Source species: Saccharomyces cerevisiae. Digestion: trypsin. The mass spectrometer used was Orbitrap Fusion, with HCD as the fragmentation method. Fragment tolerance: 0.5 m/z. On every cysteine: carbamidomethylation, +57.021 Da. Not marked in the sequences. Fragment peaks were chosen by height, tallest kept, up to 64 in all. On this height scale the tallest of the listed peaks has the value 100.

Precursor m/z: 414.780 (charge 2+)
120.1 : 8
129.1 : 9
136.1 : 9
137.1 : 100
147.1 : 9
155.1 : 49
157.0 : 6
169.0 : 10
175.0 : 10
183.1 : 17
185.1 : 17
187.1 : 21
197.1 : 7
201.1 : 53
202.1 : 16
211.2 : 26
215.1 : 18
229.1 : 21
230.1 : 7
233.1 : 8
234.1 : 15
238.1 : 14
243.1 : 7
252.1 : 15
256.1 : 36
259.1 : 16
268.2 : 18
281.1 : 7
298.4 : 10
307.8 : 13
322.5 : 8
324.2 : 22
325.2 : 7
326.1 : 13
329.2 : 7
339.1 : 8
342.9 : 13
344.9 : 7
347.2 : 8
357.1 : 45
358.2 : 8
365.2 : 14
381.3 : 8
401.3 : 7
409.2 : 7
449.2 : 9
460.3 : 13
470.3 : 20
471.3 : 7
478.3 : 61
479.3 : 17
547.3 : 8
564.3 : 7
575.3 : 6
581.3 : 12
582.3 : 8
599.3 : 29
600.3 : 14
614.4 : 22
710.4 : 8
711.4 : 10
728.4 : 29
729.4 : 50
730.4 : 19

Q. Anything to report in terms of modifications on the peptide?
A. Yes. Modification(s): a heavy SILAC label on K3 and a heavy SILAC label on K7.

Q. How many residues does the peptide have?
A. It contains 7 residues.

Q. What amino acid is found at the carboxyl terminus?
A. Lysine, symbol K.

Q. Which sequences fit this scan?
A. VDK[+8.0142]PLLK[+8.0142] 99%

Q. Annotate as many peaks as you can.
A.
* 155.1 = y1
* 268.2 = y2
* 381.3 = y3
* 478.3 = y4
* 614.4 = y5
* 307.8 = y5++
* 729.4 = y6
* 365.2 = y6++
* 215.1 = b2
* 137.1 = y1-H2O
* 197.1 = b2-H2O
* 187.1 = a2
* 479.3 = y4 isotope
* 730.4 = y6 isotope

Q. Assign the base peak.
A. m/z 137.1 is identified as y1-H2O, representing the last residue (K), charge 1+ after loss of water.

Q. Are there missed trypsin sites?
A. No.